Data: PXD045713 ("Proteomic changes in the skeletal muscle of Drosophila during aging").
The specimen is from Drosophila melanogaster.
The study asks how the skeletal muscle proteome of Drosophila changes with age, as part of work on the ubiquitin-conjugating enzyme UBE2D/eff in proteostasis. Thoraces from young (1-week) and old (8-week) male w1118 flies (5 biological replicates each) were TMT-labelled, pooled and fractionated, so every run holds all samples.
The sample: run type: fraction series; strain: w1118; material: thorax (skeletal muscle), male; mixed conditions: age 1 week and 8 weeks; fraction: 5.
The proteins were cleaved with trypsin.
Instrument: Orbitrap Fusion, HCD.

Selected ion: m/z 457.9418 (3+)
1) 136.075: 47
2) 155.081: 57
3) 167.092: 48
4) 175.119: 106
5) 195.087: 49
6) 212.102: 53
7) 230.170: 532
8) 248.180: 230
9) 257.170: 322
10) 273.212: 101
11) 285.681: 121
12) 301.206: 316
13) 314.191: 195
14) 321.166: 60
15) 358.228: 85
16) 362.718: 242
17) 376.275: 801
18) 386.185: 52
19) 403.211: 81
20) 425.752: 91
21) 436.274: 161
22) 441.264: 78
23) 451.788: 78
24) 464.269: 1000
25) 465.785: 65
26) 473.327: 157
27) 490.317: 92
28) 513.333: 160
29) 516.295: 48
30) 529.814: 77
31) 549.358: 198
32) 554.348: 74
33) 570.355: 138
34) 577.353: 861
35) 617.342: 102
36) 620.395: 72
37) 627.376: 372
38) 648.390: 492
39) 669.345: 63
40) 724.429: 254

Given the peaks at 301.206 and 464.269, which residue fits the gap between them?
The gap equals 163.063 and corresponds to tyrosine (Y), which has a residue mass of 163.063.

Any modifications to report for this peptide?
Yes, list a TMT 6/10/11-plex tag on the N-terminus and a TMT 6/10/11-plex tag on K9.

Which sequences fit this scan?
[TMT6plex]-AYLAPGGHK[TMT6plex] - 99%

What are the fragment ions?
136.075 = imm Y | 155.081 = PG internal | 167.092 = GH-CO internal | 195.087 = GH internal | 212.102 = PGG internal | 230.170 = intact tag | 257.170 = y2(2+) | 273.212 = a1 | 285.681 = y3(2+) | 301.206 = b1 | 314.191 = y4(2+) | 362.718 = y5(2+) | 376.275 = y1 | 436.274 = a2 | 464.269 = b2 | 513.333 = y2 | 549.358 = a3 | 570.355 = y3 | 577.353 = b3 | 620.395 = a4 | 627.376 = y4 | 648.390 = b4 | 724.429 = y5

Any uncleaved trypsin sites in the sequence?
Missed sites: 0.

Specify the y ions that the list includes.
y1, y2, y3, y4 and y5.